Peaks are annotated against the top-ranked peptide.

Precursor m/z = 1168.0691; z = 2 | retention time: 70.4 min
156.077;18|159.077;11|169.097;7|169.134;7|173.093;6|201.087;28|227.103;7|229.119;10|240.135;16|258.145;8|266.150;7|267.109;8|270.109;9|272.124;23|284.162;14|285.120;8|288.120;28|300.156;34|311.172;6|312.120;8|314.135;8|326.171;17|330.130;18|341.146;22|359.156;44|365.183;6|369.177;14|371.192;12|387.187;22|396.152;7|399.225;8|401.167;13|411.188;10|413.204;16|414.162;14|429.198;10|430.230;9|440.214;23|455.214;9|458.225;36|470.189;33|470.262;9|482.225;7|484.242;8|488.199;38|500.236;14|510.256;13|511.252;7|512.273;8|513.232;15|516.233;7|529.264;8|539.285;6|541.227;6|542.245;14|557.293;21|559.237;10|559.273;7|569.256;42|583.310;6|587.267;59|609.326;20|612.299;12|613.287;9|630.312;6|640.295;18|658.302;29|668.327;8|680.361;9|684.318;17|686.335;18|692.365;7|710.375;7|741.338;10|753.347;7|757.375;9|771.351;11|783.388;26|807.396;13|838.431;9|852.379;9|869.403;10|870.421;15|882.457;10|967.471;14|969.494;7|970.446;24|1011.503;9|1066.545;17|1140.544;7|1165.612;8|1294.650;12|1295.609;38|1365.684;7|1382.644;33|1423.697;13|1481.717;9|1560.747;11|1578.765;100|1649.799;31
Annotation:
156.077: y1 +H
285.120: y2 +E
414.162: y3 +E
513.232: y4 +V
612.299: y5 +V
741.338: y6 +E
869.403: y7 +Q
970.446: y8 +T
1295.609: y11 +PEV
1382.644: y12 +S
1481.717: y13 +V
1578.765: y14 +P
1649.799: y15 +A
258.145: b3 +VSA
387.187: b4 +E
458.225: b5 +A
587.267: b6 +E
686.335: b7 +V
757.375: b8 +A
1365.684: b14
267.109: y2-H2O
396.152: y3-H2O
852.379: y7-NH3
1560.747: y14-H2O
169.097: b2-H2O
240.135: b3-H2O
369.177: b4-H2O
440.214: b5-H2O
569.256: b6-H2O
668.327: b7-H2O
430.230: a5
559.273: a6
159.077: int SA
173.093: int AE-CO
201.087: int AE
227.103: int PE
229.119: int EV
266.150: int PVS-H2O
270.109: int SAE-H2O
272.124: int AEA
284.162: int PVS
288.120: int SAE
300.156: int AEV
312.120: int EAE-H2O
314.135: int SPE
326.171: int PEV
330.130: int EAE
341.146: int TQE-H2O
359.156: int TQE
371.192: int AEVA
401.167: int AEAE
413.204: int VSPE
429.198: int EAEV
510.256: int PVSPE
609.326: int PVSPEV
684.318: int PEVTQE
Proposed peptide: VSAEAEVAPVSPEVTQEVVEEH
Confidence in the match: confident, 99%
Precursor error: +0.4 ppm; Explained intensity: 67%; Backbone bonds with an ion: 17 of 21; From protein: Microtubule-associated protein 1B (MAP1B, P46821); Organism: Homo sapiens

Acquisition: organism=Homo sapiens. Conditions of this sample: clinical group: histologically normal; time: fetal; material: brain; extract: basic reversed-phase peptide fractionation; method: basic reversed-phase fractionation, LTQ Orbitrap Elite; fraction: 06. The technique used to fragment the peptides was HCD.